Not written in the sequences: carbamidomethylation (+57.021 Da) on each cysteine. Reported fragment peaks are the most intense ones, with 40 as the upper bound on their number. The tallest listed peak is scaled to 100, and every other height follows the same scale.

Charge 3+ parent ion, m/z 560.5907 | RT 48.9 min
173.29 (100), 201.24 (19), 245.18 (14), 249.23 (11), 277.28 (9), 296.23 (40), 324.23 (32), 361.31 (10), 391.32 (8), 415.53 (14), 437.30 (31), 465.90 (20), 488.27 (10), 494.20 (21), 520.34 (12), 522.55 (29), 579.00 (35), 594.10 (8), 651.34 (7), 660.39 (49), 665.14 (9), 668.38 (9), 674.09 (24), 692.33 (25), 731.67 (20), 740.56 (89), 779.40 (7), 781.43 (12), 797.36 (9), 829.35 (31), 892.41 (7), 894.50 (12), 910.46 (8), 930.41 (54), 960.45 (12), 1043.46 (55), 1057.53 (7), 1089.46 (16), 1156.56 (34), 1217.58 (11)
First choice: SLCYIITHGDEKED (confidence 0.99)
Theoretical neutral mass: 1678.7509 Da | Precursor error: -0.3 ppm | Bonds covered: 10 of 13 | From protein: Myosin regulatory light chain 2, atrial isoform (MYL7, A0A6J0UJ33) | Observed mass: 1678.750 Da | Order not shown by the fragments: G9-D10, K12-D14
Peak identities: {"173.29": "a_2+", "201.24": "b_2+", "245.18": "y_2-H2O+", "277.28": "y_7+++", "361.31": "b_3+", "391.32": "y_3+", "415.53": "y_7++", "465.90": "y_8++", "494.20": "y_12+++", "520.34": "y_4+", "522.55": "y_9++", "579.00": "y_10++", "651.34": "y_11-H2O++", "660.39": "y_11++", "692.33": "y_6+", "740.56": "y_12++", "797.36": "y_13++", "829.35": "y_7+", "930.41": "y_8+", "1043.46": "y_9+", "1156.56": "y_10+"}

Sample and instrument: The sample derives from Pogona vitticeps. Cleaved with trypsin. The peptides were measured on Orbitrap Fusion Lumos. Low-resolution MS/MS; allow 0.5 m/z on fragment masses.